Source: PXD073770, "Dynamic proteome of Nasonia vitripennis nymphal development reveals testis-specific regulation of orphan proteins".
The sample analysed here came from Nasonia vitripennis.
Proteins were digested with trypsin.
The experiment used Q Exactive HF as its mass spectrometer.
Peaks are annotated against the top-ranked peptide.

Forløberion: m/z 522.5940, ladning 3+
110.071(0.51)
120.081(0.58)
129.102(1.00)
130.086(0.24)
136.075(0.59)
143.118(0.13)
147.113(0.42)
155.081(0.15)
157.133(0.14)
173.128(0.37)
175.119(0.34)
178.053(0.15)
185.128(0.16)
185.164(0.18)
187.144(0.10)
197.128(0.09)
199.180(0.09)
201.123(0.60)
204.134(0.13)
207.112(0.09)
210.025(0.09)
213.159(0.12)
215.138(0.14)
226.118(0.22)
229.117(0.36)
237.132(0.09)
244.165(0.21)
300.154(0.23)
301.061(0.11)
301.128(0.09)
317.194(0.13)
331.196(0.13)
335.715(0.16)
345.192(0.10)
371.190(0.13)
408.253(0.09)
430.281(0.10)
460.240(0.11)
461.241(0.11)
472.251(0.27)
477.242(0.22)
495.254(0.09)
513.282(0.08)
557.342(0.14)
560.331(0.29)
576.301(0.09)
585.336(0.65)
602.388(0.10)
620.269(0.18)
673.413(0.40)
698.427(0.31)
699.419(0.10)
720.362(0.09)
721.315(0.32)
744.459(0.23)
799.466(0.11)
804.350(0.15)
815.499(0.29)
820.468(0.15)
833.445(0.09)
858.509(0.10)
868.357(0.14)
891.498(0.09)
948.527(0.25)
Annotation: 147.113 (y1 +K), 244.165 (y2 +P), 331.196 (y3 +S), 460.240 (y4 +E), 620.269 (y5 +C(+57.02)), 721.315 (y6 +T), 868.357 (y7 +M(+15.99)), 201.123 (b2 +SI), 472.251 (b4 +RD), 585.336 (b5 +I), 129.102 (y1-H2O), 130.086 (y1-NH3), 804.350 (y7-CH4SO), 173.128 (a2), 557.342 (a5)
Putative peptide: SIRDIIM(+15.99)TC(+57.02)ESPK (prob. 99%)
Theoretical neutral mass: 1564.7589 Da | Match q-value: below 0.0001 | Source protein: Ferritin (100116376, A0A7M6UVZ8) | Residues: 144-156
Probable co-eluting peptide: DLAALGDKIK, 2+, precursor 522.31. Ions: 229.117 (b2), 300.154 (b3), 371.190 (b4), 744.459 (y7), 815.499 (y8)